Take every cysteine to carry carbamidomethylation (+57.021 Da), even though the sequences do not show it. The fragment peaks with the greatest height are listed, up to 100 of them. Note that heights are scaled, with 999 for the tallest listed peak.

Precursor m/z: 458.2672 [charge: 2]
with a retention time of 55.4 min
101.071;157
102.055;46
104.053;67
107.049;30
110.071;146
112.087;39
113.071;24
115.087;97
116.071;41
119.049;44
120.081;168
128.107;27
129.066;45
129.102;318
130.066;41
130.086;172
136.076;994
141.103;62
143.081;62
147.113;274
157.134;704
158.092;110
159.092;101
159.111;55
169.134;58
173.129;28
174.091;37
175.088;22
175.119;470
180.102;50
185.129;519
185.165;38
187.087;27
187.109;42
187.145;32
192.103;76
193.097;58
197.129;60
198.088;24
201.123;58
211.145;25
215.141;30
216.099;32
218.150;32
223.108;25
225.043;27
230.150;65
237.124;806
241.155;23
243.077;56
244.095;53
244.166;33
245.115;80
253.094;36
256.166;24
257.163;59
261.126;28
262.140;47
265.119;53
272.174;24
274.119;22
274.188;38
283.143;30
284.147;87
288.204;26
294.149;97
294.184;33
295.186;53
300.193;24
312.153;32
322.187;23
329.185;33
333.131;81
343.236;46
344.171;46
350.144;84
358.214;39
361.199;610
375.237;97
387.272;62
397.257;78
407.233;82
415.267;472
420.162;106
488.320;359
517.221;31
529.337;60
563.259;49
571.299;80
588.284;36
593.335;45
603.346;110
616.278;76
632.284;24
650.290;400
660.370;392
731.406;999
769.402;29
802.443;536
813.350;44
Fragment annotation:
* 175.119 = y1 +R
* 274.188 = y2 +V
* 375.237 = y3 +T
* 488.320 = y4 +I
* 603.346 = y5 +D
* 660.370 = y6 +G
* 731.406 = y7 +A
* 802.443 = y8 +A
* 185.129 = b2 +LA
* 256.166 = b3 +A
* 158.092 = y1-NH3
* 257.163 = y2-NH3
* 157.134 = a2
* 244.095 = internal-AGD
* 112.087 = Imm-R-NH3
Sequences that fit:
1. LAAGDITVR (prob. 0.99)
Modified residues: none
Chemical formula: C39H70N12O13
Calculated mass: 914.5185 Da
Residues whose order the peaks leave open: none

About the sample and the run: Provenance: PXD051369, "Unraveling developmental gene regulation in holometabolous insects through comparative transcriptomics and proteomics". Source species: Bombyx mori. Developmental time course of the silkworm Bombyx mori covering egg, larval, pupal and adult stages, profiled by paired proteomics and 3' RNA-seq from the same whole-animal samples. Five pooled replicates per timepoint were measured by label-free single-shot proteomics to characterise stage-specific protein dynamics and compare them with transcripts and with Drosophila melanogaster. The sample: material: whole animal; time: egg, freshly laid (white); stage: egg. The proteins had been digested by trypsin. Fragmentation by HCD; spectra measured on Orbitrap Exploris 480.